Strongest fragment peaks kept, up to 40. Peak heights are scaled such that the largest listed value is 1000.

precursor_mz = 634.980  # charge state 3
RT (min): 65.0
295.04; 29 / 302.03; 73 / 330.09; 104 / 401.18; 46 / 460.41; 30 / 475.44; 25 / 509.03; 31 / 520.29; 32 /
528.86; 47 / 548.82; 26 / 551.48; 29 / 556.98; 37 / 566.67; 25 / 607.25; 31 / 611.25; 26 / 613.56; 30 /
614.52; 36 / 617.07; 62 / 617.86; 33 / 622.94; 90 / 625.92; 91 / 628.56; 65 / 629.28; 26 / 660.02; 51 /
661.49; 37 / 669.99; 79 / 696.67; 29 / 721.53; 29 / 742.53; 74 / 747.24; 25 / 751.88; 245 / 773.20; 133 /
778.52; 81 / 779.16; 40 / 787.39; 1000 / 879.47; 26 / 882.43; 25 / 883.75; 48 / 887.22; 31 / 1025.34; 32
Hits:
* TC(nem)AYTNHTILAEALEK - 99%
Modifications: N-ethylmaleimide on C2; Chemical formula: C83H131N21O28S; Explained intensity: 57%; Backbone bonds with an ion: 4 of 15; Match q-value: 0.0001
Interpreted peaks:
295.04; 29 "unknown" / 302.03; 73 "a2" / 330.09; 104 "b2" / 401.18; 46 "b3" / 460.41; 30 "unknown" / 475.44; 25 "unknown" / 509.03; 31 "unknown" / 520.29; 32 "unknown" /
528.86; 47 "unknown" / 548.82; 26 "unknown" / 551.48; 29 "unknown" / 556.98; 37 "unknown" / 566.67; 25 "unknown" / 607.25; 31 "unknown" / 611.25; 26 "unknown" / 613.56; 30 "unknown" /
614.52; 36 "unknown" / 617.07; 62 "unknown" / 617.86; 33 "unknown" / 622.94; 90 "unknown" / 625.92; 91 "unknown" / 628.56; 65 "unknown" / 629.28; 26 "unknown" / 660.02; 51 "unknown" /
661.49; 37 "unknown" / 669.99; 79 "unknown" / 696.67; 29 "unknown" / 721.53; 29 "unknown" / 742.53; 74 "unknown" / 747.24; 25 "unknown" / 751.88; 245 "y13^2+" / 773.20; 133 "y7" /
778.52; 81 "y14-H2O^2+" / 779.16; 40 "b6" / 787.39; 1000 "y14^2+" / 879.47; 26 "unknown" / 882.43; 25 "unknown" / 883.75; 48 "unknown" / 887.22; 31 "unknown" / 1025.34; 32 "unknown"

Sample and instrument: Cleavage enzyme: trypsin. Instrument: Orbitrap Fusion Lumos; fragmentation: CID. Fragment m/z values are accurate only to about 0.5.